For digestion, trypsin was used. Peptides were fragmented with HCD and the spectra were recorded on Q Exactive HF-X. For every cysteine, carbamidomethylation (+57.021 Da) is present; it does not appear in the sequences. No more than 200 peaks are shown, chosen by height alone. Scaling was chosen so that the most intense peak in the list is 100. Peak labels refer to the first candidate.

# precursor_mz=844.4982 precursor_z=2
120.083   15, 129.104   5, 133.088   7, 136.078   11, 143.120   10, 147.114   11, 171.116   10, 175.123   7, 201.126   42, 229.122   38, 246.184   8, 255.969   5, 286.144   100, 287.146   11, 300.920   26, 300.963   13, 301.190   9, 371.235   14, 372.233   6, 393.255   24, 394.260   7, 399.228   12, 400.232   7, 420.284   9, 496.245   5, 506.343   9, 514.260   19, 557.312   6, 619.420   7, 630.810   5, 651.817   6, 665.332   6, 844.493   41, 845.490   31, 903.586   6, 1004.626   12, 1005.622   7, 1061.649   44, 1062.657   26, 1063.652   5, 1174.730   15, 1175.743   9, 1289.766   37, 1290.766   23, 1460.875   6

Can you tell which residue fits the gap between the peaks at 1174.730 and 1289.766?
The gap equals 115.036 and corresponds to aspartate (D), which has a residue mass of 115.027.

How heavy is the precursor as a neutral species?
The m/z less the proton mass (1.00728), all multiplied by 2, is 1686.982 Da.

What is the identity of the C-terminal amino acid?
Lysine, i.e. K.

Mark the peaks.
147.11 (y1), 246.18 (y2), 393.26 (y3), 506.34 (y4), 619.42 (y5), 903.59 (y8), 1004.63 (y9), 1061.65 (y10), 1174.73 (y11), 1289.77 (y12), 229.12 (b2), 286.14 (b3), 399.23 (b4), 514.26 (b5), 129.10 (y1-H2O), 496.25 (b5-H2O), 201.13 (a2), 371.24 (a4), 844.49 (p²⁺), 143.12 (int IG-CO), 171.12 (int IG), 120.08 (F immonium), 287.15 (b3 iso1), 394.26 (y3 iso1), 400.23 (b4 iso1), 1005.62 (y9 iso1), 1062.66 (y10 iso1), 1063.65 (y10 iso2), 1175.74 (y11 iso1), 1290.77 (y12 iso1)

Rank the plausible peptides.
DIGIDLGTANVLIFVK (99%)